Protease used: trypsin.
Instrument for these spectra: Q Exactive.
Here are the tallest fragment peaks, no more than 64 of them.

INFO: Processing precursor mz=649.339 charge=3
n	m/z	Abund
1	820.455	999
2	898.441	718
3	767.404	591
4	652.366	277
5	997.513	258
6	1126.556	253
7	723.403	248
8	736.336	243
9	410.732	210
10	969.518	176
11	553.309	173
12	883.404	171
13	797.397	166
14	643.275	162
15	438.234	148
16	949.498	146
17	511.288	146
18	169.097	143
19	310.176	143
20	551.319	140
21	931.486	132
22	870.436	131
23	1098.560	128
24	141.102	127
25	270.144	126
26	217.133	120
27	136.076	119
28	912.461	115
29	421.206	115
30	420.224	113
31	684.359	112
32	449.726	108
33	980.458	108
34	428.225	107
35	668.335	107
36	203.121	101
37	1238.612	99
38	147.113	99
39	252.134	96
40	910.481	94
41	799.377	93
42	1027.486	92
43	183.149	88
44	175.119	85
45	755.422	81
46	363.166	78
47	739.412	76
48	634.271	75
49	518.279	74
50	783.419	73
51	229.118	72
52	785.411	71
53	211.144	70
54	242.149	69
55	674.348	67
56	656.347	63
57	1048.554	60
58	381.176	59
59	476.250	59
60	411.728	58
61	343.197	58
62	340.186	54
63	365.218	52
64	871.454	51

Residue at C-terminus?
Lysine, K.

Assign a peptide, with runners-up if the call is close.
VN[+0.9840]GRPLEMVEPATLQYK
Confidence: 0.95

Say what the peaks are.
147.113 is y1; 310.176 is y2; 438.234 is y3; 551.319 is y4; 652.366 is y5; 723.403 is y6; 820.455 is y7; 410.732 is y7^2+; 949.498 is y8; 428.225 is b4; 767.404 is b7; 898.441 is b8; 449.726 is b8^2+; 997.513 is b9; 1126.556 is b10; 420.224 is y3-H2O; 421.206 is y3-NH3; 931.486 is y8-H2O; 739.412 is a7; 969.518 is a9; 1098.560 is a10; 141.102 is internal PA-CO; 169.097 is internal PA; 183.149 is internal PL-CO; 211.144 is internal PL; 229.118 is internal VE; 242.149 is internal LQ; 252.134 is internal PAT-H2O; 270.144 is internal PAT; 340.186 is internal PLE; 343.197 is internal TLQ; 511.288 is internal PATLQ; 674.348 is internal PATLQY; 136.076 is imm Y